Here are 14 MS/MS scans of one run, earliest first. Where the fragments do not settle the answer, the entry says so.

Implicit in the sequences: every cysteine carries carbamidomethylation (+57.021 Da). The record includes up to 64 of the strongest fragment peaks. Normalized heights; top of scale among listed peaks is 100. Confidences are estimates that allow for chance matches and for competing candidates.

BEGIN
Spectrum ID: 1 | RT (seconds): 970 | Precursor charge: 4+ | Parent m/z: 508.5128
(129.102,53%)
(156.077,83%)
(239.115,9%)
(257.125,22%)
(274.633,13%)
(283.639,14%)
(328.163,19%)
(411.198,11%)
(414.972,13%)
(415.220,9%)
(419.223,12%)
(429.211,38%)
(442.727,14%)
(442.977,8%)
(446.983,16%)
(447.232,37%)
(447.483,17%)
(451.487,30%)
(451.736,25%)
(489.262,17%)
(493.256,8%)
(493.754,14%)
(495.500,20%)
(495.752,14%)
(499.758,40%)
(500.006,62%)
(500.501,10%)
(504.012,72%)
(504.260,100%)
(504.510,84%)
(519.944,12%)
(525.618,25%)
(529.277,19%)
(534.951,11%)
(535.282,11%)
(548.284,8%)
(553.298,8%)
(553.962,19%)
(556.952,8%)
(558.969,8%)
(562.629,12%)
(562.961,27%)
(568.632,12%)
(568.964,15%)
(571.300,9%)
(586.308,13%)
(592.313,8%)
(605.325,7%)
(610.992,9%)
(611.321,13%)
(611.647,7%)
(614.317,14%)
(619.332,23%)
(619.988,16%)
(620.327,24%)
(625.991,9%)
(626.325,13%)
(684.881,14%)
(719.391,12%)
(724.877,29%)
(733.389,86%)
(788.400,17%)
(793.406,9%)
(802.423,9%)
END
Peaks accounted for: 156.077 (y1) | 257.125 (y2) | 328.163 (y3) | 429.211 (y4) | 283.639 (y5++) | 419.223 (y14++++) | 451.487 (y15++++) | 611.321 (b5) | 733.389 (b12++) | 489.262 (b12+++) | 534.951 (b13+++) | 568.632 (b14+++) | 592.313 (b15+++) | 625.991 (b16+++) | 239.115 (y2-H2O) | 411.198 (y4-H2O) | 274.633 (y5-H2O++) | 724.877 (b12-NH3++) | 793.406 (b13-NH3++) | 504.012 (precursor-H2O++++) | 504.260 (precursor-NH3++++) | 451.736 (y15++++ isotope) | 504.510 (precursor-NH3++++ isotope) | 535.282 (b13+++ isotope) | 568.964 (b14+++ isotope) | 626.325 (b16+++ isotope)
Proposed sequence: IDEPRRRPIMSNHTATH, probability 0.90
Mass error: -0.4 ppm
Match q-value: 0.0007
Observed mass: 2030.022 Da
Peptide ends: one end was not made by the enzyme

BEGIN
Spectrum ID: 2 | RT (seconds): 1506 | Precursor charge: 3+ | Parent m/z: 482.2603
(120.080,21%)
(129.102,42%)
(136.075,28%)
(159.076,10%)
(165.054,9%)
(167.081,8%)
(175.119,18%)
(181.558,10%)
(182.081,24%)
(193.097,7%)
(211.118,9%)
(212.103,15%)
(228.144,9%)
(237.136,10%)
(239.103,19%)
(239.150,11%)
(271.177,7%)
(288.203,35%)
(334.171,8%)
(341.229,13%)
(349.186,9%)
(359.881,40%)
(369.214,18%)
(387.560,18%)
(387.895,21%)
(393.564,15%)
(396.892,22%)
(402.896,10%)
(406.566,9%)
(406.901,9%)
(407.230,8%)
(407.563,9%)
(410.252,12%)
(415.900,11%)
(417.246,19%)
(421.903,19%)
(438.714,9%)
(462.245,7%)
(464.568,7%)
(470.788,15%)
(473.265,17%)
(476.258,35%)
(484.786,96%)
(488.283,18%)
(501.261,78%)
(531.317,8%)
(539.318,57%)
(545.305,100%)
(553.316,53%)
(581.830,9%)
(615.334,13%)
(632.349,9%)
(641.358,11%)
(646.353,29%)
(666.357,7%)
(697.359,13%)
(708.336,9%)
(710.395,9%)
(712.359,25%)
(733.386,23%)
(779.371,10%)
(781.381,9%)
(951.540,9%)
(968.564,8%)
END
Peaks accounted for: 182.081 (y1) | 239.103 (y2) | 968.564 (b9) | 484.786 (b9++) | 553.316 (b10++) | 632.349 (b12++) | 239.150 (b2-NH3) | 120.080 (b2-NH3++) | 710.395 (b6-NH3) | 951.540 (b9-NH3) | 476.258 (precursor-H2O+++) | 136.075 (Y immonium)
Proposed sequence: VRVSRELAGHTGY, probability 0.90
Mass error: +0.6 ppm
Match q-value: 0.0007
Observed mass: 1443.759 Da
Peptide ends: one end was not made by the enzyme

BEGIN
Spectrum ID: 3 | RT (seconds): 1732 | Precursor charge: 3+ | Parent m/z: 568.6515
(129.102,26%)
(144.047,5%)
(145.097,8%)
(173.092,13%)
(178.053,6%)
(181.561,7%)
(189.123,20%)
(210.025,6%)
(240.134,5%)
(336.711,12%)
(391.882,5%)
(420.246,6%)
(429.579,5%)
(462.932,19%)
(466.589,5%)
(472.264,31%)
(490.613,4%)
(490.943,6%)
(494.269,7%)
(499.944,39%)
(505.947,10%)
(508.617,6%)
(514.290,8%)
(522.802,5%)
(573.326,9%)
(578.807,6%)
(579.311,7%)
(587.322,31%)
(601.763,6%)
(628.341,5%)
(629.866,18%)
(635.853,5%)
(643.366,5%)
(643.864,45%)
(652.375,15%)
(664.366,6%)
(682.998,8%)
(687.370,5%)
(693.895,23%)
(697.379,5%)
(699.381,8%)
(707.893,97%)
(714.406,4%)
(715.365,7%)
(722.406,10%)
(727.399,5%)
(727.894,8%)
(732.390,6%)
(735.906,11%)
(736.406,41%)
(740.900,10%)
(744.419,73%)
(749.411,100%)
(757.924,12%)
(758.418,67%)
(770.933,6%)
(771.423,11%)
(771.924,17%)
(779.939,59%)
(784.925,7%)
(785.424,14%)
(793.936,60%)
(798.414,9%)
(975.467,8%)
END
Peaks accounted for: 189.123 (y2) | 587.322 (b5) | 522.802 (b9++) | 643.864 (b11++) | 707.893 (b12++) | 758.418 (b13++) | 793.936 (b14++) | 514.290 (y5-NH3) | 722.406 (y13-H2O++) | 578.807 (b10-NH3++) | 699.381 (b12-NH3++) | 749.411 (b13-H2O++) | 784.925 (b14-H2O++) | 785.424 (b14-NH3++) | 145.097 (TA-CO internal) | 173.092 (TA internal) | 579.311 (b10-NH3++ isotope)
Proposed sequence: NKRSTITSREIQTAV, probability 0.90
Mass error: +0.0 ppm
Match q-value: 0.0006
Observed mass: 1702.933 Da
Peptide ends: one end was not made by the enzyme

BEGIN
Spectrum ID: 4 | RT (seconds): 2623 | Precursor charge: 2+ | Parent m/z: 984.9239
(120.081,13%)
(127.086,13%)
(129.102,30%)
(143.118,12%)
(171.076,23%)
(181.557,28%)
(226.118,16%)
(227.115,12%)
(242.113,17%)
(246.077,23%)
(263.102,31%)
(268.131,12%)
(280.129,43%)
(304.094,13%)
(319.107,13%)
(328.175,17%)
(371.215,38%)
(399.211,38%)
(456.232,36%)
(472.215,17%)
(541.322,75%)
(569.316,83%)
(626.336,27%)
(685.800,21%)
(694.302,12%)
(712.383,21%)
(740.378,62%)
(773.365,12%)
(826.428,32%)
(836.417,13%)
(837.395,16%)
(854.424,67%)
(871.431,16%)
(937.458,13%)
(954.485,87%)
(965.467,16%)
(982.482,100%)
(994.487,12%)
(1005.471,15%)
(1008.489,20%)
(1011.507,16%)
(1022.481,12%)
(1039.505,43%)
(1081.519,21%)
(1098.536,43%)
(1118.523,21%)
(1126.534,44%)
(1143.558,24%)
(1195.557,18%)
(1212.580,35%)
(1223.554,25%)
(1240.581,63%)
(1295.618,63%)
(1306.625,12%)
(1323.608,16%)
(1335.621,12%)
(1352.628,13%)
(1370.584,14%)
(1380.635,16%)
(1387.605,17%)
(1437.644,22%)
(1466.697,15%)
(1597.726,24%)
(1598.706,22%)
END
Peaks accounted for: 280.129 (y2) | 328.175 (b4) | 399.211 (b5) | 456.232 (b6) | 569.316 (b7) | 626.336 (b8) | 740.378 (b9) | 854.424 (b10) | 982.482 (b11) | 1039.505 (b12) | 1126.534 (b13) | 1240.581 (b14) | 1387.605 (b15) | 694.302 (b15++) | 263.102 (y2-NH3) | 836.417 (b10-H2O) | 837.395 (b10-NH3) | 965.467 (b11-NH3) | 1022.481 (b12-NH3) | 1223.554 (b14-NH3) | 1323.608 (b15-CH4SO) | 1370.584 (b15-NH3) | 685.800 (b15-NH3++) | 1380.635 (b16-CH4SO) | 371.215 (a5) | 541.322 (a7) | 712.383 (a9) | 826.428 (a10) | 954.485 (a11) | 1011.507 (a12) | 1098.536 (a13) | 1212.580 (a14) | 319.107 (NM(+15.99)G internal) | 120.081 (F immonium)
Proposed sequence: RGGGAGLGNNQGSNM(+15.99)GGGMNF, probability 0.98
Mass error: +0.3 ppm
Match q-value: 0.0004
Observed mass: 1967.833 Da
Peptide ends: one end was not made by the enzyme

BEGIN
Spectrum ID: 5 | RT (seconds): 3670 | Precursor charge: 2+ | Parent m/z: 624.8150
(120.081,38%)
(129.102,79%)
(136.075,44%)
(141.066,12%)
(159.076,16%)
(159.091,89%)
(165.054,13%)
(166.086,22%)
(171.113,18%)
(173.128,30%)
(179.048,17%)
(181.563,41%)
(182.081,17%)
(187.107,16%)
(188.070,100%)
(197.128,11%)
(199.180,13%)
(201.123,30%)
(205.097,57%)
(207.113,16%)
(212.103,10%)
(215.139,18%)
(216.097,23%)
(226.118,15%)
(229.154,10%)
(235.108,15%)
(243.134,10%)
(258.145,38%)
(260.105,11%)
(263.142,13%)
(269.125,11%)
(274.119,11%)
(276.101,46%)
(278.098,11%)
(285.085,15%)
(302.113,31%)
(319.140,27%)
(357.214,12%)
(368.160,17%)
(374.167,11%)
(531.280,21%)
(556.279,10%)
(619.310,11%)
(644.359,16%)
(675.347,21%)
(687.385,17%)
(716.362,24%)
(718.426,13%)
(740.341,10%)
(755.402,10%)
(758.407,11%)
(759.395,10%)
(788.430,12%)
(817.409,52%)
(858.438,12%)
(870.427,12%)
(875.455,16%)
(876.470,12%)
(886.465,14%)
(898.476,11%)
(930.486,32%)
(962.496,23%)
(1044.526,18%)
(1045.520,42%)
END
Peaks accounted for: 205.097 (y1) | 319.140 (y2) | 675.347 (y5) | 788.430 (y6) | 875.455 (y7) | 962.496 (y8) | 159.076 (b2) | 374.167 (b4) | 817.409 (b8) | 930.486 (b9) | 1044.526 (b10) | 302.113 (y2-NH3) | 858.438 (y7-NH3) | 141.066 (b2-H2O) | 269.125 (b3-H2O) | 556.279 (b6-H2O) | 357.214 (LKD internal) | 159.091 (W immonium)
Proposed sequence: ASQSSLKDINW, probability 0.99
Mass error: +0.7 ppm
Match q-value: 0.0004
Observed mass: 1247.615 Da
Peptide ends: one end was not made by the enzyme

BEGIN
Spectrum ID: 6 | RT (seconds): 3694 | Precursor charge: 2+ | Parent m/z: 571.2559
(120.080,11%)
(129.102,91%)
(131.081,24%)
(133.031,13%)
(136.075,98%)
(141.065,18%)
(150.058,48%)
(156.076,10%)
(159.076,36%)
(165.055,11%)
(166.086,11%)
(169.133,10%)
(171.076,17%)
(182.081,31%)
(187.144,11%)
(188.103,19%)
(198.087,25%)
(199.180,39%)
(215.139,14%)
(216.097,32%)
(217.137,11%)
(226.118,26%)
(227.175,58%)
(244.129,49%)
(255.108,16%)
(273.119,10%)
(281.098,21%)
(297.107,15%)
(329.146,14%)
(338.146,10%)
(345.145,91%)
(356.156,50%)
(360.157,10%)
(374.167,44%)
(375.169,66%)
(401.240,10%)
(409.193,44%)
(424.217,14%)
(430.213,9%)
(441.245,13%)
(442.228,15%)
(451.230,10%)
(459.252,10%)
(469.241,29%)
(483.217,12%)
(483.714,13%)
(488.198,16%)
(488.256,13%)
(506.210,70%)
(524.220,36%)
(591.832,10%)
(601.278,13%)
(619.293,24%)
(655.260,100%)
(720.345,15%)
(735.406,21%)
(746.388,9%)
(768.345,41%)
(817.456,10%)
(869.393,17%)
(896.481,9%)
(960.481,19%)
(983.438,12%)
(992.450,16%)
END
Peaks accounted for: 150.058 (y1) | 281.098 (y2) | 409.193 (y3) | 524.220 (y4) | 655.260 (y5) | 768.345 (y6) | 869.393 (y7) | 983.438 (y8) | 159.076 (b2) | 273.119 (b3) | 374.167 (b4) | 992.450 (b9) | 506.210 (y4-H2O) | 483.217 (y8-H2O++) | 141.065 (b2-H2O) | 255.108 (b3-H2O) | 356.156 (b4-H2O) | 469.241 (b5-H2O) | 131.081 (a2) | 360.157 (IMD internal) | 375.169 (MDK internal) | 488.256 (IMDK internal)
Proposed sequence: GTNTIMDKMM, probability 0.99
Mass error: -0.4 ppm
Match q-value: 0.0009
Observed mass: 1140.497 Da
Peptide ends: one end was not made by the enzyme

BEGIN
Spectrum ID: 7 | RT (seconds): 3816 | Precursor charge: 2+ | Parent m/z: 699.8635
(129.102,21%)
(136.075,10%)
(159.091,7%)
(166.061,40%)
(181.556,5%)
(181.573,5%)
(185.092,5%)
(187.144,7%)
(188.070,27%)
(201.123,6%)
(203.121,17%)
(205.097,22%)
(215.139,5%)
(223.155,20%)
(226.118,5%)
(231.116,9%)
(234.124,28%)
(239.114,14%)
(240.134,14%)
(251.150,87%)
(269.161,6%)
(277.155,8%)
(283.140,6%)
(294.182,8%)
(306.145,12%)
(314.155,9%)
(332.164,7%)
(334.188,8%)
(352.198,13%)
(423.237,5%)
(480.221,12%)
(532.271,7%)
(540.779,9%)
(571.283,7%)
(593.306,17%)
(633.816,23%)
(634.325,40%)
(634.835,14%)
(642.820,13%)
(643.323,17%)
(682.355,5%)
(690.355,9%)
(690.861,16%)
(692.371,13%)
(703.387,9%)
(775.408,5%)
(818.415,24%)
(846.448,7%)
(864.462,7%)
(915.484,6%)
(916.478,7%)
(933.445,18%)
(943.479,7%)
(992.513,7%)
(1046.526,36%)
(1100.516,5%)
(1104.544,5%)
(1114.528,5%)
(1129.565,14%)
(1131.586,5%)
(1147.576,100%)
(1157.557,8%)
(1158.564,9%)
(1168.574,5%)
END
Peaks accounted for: 205.097 (y1) | 703.387 (y5) | 818.415 (y6) | 933.445 (y7) | 1046.526 (y8) | 1147.576 (y9) | 642.820 (y10++) | 251.150 (b2) | 352.198 (b3) | 540.779 (b9++) | 1129.565 (y9-H2O) | 633.816 (y10-H2O++) | 334.188 (b3-H2O) | 223.155 (a2) | 690.355 (precursor-H2O++) | 187.144 (TL-CO internal) | 215.139 (TL internal) | 239.114 (HT internal) | 159.091 (W immonium) | 643.323 (y10++ isotope) | 690.861 (precursor-H2O++ isotope)
Proposed sequence: IHTLDDRTQLW via the M+1 peak, probability 0.99
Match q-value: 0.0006
Observed mass: 1397.712 Da (M+1 peak)

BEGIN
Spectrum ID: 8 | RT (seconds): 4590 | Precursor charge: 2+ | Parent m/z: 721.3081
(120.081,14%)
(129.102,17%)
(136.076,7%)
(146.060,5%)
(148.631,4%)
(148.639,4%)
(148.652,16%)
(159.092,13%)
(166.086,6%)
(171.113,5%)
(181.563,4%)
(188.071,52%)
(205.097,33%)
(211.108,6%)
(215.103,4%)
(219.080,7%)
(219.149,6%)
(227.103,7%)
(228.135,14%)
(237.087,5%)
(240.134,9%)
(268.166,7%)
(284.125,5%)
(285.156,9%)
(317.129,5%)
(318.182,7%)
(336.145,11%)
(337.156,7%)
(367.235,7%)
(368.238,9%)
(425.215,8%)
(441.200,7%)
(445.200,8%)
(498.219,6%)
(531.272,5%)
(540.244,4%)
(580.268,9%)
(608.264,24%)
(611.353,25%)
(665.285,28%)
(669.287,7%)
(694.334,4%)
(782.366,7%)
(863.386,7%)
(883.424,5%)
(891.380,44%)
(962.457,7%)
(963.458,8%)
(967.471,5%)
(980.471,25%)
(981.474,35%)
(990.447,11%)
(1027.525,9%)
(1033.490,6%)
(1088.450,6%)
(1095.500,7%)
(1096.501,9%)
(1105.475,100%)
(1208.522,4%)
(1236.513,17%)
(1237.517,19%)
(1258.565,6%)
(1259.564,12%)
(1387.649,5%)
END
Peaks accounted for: 205.097 (y1) | 445.200 (b4) | 608.264 (b5) | 665.285 (b6) | 891.380 (b8) | 990.447 (b9) | 1105.475 (b10) | 1236.513 (b11) | 1088.450 (b10-NH3) | 580.268 (a5) | 863.386 (a8) | 962.457 (a9) | 1208.522 (a11) | 284.125 (GPE internal) | 441.200 (PEVD internal) | 136.076 (Y immonium) | 159.092 (W immonium) | 963.458 (a9 isotope) | 1237.517 (b11 isotope)
Proposed sequence: RGCAYGPEVDMW via the M+1 peak, probability 0.99
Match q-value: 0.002
Observed mass: 1440.602 Da (M+1 peak)

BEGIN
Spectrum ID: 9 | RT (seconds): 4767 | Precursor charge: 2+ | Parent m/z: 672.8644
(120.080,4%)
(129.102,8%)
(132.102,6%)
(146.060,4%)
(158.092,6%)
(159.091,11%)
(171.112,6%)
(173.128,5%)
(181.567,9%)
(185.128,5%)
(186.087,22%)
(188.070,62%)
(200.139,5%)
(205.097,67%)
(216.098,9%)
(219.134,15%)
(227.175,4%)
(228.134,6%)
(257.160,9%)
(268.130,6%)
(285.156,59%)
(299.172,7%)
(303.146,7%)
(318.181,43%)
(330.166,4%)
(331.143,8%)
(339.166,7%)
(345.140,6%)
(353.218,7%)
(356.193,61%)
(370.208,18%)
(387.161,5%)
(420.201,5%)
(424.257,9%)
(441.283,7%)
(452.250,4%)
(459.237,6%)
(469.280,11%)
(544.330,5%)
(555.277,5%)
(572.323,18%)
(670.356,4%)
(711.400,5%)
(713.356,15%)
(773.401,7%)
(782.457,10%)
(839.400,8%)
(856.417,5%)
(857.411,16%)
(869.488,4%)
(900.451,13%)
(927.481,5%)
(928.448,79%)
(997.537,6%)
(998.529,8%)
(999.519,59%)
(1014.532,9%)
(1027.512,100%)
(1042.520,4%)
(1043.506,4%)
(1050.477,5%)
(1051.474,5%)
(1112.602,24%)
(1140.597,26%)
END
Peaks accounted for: 132.102 (y1) | 219.134 (y2) | 773.401 (y7) | 459.237 (b4) | 572.323 (b5) | 782.457 (b7) | 869.488 (b8) | 330.166 (y3-H2O) | 544.330 (a5)
Proposed sequence: KCGILPISQESL, probability 0.90
Mass error: +1.8 ppm
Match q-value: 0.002
Observed mass: 1343.714 Da
Peptide ends: one end was not made by the enzyme

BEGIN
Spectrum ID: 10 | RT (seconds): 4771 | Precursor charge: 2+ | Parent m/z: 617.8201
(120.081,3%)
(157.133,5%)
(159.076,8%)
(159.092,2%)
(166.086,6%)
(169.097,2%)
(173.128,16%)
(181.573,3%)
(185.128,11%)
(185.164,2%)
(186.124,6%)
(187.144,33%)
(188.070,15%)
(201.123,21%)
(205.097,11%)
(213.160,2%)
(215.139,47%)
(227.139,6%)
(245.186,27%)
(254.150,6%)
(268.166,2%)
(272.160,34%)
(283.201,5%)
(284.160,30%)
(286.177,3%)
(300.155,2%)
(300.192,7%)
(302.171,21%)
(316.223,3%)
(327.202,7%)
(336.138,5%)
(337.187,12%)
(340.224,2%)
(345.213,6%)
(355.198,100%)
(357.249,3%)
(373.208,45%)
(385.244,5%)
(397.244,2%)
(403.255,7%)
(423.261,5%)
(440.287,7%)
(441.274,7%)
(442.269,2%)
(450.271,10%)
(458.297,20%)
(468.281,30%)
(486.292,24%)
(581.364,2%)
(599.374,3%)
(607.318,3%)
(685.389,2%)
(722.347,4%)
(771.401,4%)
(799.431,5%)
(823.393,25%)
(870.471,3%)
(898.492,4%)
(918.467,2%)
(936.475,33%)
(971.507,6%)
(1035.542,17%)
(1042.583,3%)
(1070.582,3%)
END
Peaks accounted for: 205.097 (y1) | 336.138 (y2) | 799.431 (b8) | 898.492 (b9) | 186.124 (a2) | 159.092 (W immonium)
Proposed sequence: NVGKISAEVMW via the M+1 peak, probability 0.30
Observed mass: 1233.626 Da (M+1 peak)

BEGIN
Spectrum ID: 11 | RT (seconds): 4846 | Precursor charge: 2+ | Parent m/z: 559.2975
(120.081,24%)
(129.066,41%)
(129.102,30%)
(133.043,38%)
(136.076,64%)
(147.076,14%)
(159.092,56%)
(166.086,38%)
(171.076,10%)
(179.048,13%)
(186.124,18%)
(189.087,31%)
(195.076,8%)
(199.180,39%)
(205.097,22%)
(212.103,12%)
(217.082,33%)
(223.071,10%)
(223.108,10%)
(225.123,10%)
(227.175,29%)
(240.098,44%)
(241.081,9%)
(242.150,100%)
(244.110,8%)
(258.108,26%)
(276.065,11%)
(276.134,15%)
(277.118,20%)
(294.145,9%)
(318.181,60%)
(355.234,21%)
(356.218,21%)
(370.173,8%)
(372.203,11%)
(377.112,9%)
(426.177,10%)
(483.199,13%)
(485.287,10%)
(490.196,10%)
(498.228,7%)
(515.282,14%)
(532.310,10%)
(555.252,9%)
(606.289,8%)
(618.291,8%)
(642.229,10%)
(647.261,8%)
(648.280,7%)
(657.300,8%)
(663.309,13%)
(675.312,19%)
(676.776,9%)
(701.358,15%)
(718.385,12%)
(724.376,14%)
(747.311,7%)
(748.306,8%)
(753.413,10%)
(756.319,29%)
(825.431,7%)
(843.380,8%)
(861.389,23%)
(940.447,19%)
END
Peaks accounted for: 166.086 (y1) | 294.145 (y2) | 606.289 (y6) | 663.309 (y7) | 227.175 (b2) | 356.218 (b3) | 753.413 (b8) | 276.134 (y2-H2O) | 277.118 (y2-NH3) | 199.180 (a2) | 120.081 (F immonium)
Proposed sequence: LIEVGPSGAQF, probability 0.99
Mass error: -1.0 ppm
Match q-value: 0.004
Observed mass: 1116.580 Da
Peptide ends: one end was not made by the enzyme

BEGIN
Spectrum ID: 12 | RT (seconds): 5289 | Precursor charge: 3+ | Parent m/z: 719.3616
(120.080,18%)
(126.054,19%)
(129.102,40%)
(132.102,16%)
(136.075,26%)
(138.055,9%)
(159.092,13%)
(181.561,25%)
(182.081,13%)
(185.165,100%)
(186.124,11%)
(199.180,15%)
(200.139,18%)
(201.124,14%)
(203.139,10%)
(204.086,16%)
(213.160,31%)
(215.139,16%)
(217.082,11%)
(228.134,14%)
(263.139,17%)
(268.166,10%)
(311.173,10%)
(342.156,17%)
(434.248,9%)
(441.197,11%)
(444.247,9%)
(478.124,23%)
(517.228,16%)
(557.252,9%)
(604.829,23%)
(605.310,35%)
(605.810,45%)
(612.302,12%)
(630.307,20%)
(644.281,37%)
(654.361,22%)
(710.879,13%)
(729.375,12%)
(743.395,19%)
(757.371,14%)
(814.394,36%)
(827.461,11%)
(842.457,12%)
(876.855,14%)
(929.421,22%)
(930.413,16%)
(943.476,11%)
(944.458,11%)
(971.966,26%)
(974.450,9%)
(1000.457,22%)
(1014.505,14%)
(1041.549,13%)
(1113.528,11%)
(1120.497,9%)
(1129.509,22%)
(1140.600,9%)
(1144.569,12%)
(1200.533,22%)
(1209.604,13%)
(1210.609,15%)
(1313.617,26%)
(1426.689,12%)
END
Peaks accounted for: 342.156 (y2) | 557.252 (y4) | 644.281 (y5) | 757.371 (y6) | 814.394 (y7) | 929.421 (y8) | 1000.457 (y9) | 1129.509 (y10) | 1200.533 (y11) | 1313.617 (y12) | 1426.689 (y13) | 971.966 (y18++) | 213.160 (b2) | 729.375 (b7) | 842.457 (b8) | 604.829 (b12-H2O++) | 605.310 (b12-NH3++) | 185.165 (a2) | 186.124 (GK internal) | 201.124 (LS internal) | 217.082 (SE internal) | 159.092 (W immonium) | 605.810 (b12-NH3++ isotope)
Proposed sequence: LVSEDGKILAEADGLSTNHW via the M+1 peak, probability 0.99
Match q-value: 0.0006
Observed mass: 2155.063 Da (M+1 peak)

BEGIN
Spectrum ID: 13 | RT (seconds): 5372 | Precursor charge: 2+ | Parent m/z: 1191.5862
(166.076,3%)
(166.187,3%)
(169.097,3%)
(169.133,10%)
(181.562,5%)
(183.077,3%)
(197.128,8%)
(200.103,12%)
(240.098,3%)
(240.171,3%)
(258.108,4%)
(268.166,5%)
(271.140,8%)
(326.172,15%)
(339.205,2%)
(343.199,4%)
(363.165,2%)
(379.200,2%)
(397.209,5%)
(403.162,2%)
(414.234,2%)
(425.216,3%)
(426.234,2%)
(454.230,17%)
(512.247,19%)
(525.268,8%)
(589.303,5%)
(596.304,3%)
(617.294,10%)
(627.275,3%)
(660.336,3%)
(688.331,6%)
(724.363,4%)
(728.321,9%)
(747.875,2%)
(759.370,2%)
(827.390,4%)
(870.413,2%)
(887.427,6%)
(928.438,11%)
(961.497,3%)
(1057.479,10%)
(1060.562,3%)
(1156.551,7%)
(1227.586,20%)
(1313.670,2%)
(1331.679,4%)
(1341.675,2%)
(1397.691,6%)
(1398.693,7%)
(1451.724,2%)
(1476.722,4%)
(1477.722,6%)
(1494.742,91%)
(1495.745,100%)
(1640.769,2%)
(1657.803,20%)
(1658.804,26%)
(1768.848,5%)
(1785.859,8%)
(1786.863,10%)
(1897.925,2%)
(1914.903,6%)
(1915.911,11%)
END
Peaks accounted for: 425.216 (y3) | 512.247 (y4) | 627.275 (y5) | 728.321 (y6) | 827.390 (y7) | 928.438 (y8) | 1057.479 (y9) | 1156.551 (y10) | 1227.586 (y11) | 1397.691 (y13) | 1494.742 (y14) | 747.875 (y14++) | 1657.803 (y15) | 1785.859 (y16) | 1914.903 (y17) | 200.103 (b2) | 271.140 (b3) | 596.304 (b6) | 724.363 (b7) | 887.427 (b8) | 1476.722 (y14-H2O) | 1477.722 (y14-NH3) | 1640.769 (y15-NH3) | 1768.848 (y16-NH3) | 183.077 (b2-NH3) | 169.097 (AP internal) | 169.133 (PV-CO internal) | 197.128 (PV internal) | 240.098 (EQ-H2O internal) | 258.108 (EQ internal) | 268.166 (APV internal) | 326.172 (PVE internal) | 339.205 (PGIA internal) | 397.209 (APVE internal) | 454.230 (PVEQ internal) | 617.294 (PVEQY internal) | 1398.693 (y13 isotope) | 1495.745 (y14 isotope) | 1658.804 (y15 isotope) | 1786.863 (y16 isotope) | 1915.911 (y17 isotope)
Proposed sequence: AQAPVEQYPGIAVETVTDSSRY via the M+1 peak, probability 0.99
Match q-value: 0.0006
Observed mass: 2381.158 Da (M+1 peak)

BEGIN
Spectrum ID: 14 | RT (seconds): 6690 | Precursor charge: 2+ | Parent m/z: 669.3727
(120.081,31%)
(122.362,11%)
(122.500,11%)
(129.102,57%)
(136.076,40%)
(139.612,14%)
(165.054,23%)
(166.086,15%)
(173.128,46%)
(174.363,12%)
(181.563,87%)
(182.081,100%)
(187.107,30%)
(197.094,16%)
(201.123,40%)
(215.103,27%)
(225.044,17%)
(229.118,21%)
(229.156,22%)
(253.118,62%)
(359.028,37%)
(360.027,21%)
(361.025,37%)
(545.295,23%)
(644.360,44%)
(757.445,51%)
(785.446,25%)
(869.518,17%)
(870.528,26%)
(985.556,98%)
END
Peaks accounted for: 182.081 (y1) | 253.118 (y2) | 201.123 (b2) | 545.295 (b5) | 644.360 (b6) | 757.445 (b7) | 870.528 (b8) | 985.556 (b9) | 173.128 (a2) | 187.107 (DV-CO internal) | 215.103 (DV internal) | 229.118 (LD internal) | 136.076 (Y immonium)
Proposed sequence: SLTKDVLLDVAY via the M+1 peak, probability 0.99
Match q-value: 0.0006
Observed mass: 1336.731 Da (M+1 peak)

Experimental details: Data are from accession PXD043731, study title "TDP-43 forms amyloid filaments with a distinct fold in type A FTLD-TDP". The sample was sourced from Homo sapiens. Digested with chymotrypsin. Setup: Orbitrap Eclipse, HCD.